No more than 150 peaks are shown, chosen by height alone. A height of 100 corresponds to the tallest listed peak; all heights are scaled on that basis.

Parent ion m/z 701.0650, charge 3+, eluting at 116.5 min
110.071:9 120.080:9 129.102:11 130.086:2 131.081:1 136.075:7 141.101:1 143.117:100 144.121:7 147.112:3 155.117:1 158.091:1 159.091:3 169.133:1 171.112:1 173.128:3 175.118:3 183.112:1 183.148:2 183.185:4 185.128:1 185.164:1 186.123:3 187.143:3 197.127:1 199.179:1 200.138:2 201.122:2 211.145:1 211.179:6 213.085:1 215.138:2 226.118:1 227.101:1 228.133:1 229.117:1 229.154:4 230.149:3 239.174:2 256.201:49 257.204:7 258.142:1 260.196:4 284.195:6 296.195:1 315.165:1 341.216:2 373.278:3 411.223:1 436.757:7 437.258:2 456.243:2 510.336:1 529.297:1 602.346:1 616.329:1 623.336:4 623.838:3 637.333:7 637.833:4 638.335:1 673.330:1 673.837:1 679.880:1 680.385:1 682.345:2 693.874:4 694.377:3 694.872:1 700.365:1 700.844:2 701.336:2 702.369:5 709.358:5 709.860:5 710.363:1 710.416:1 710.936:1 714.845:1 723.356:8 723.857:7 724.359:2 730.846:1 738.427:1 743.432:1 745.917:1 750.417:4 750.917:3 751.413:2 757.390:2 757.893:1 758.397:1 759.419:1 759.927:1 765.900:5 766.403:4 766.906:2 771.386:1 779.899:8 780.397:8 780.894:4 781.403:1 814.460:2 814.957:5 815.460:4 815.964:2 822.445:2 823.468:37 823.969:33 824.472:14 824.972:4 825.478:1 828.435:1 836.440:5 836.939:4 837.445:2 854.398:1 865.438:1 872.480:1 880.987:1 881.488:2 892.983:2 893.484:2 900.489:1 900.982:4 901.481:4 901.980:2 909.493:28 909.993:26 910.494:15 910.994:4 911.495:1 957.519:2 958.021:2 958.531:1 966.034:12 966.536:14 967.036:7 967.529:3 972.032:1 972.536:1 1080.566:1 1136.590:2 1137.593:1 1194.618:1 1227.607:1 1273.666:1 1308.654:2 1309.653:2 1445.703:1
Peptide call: (cam)-ILGDPEALRDLLNNHILK
Conf.: strong
Modified residues: carbamidomethylation on the N-terminus; Formula: C93H157N27O28; Monoisotopic mass: 2100.1691 Da; Error: +1.9 ppm; Backbone bonds with an ion: 10 of 17; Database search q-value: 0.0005; Observed mass: 2100.173 Da; Order not shown by the fragments: P5-E6, A7-L12
Ions assigned: 110.071 [immonium H] | 129.102 [y_1-H2O] | 130.086 [y_1-NH3] | 143.117 [a_1] | 144.121 [a_1 isotope] | 147.112 [y_1] | 171.112 [b_1] | 185.128 [internal-AL] | 187.143 [y_3^2+] | 200.138 [internal-LN-CO] | 201.122 [internal-DL-CO] | 213.085 [internal-DP] | 227.101 [internal-PE] | 228.133 [internal-LN] | 229.117 [internal-DL] | 256.201 [a_2] | 257.204 [a_2 isotope] | 260.196 [y_2] | 284.195 [b_2] | 341.216 [b_3] | 373.278 [y_3] | 411.223 [internal-PEAL] | 456.243 [b_4] | 510.336 [y_4] | 682.345 [internal-PEALRD] | 710.416 [y_12^2+] | 738.427 [y_6] | 814.460 [y_14-H2O^2+] | 814.957 [y_14-NH3^2+] | 815.460 [y_14-NH3^2+ isotope] | 815.964 [y_14-NH3^2+ 2nd isotope] | 823.468 [y_14^2+] | 823.969 [y_14^2+ isotope] | 824.472 [y_14^2+ 2nd isotope] | 824.972 [y_14^2+ 3rd isotope] | 880.987 [y_15^2+] | 881.488 [y_15^2+ isotope] | 900.489 [y_16-H2O^2+] | 900.982 [y_16-NH3^2+] | 901.481 [y_16-NH3^2+ isotope] | 901.980 [y_16-NH3^2+ 2nd isotope] | 909.493 [y_16^2+] | 909.993 [y_16^2+ isotope] | 910.494 [y_16^2+ 2nd isotope] | 910.994 [y_16^2+ 3rd isotope] | 957.519 [y_17-NH3^2+] | 958.021 [y_17-NH3^2+ isotope] | 958.531 [y_17-NH3^2+ 2nd isotope] | 966.034 [y_17^2+] | 966.536 [y_17^2+ isotope] | 967.036 [y_17^2+ 2nd isotope] | 967.529 [y_17^2+ 3rd isotope]

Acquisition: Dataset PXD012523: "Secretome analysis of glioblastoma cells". Source species: Homo sapiens. Recorded for this sample: strain: LN308 glioblastoma cell line; material: conditioned medium (secretome); medium: serum-free DMEM; extract: ethanol-precipitated proteins, tryptic digest. Protease: trypsin. The instrument in this experiment was Q Exactive; ions were fragmented by HCD.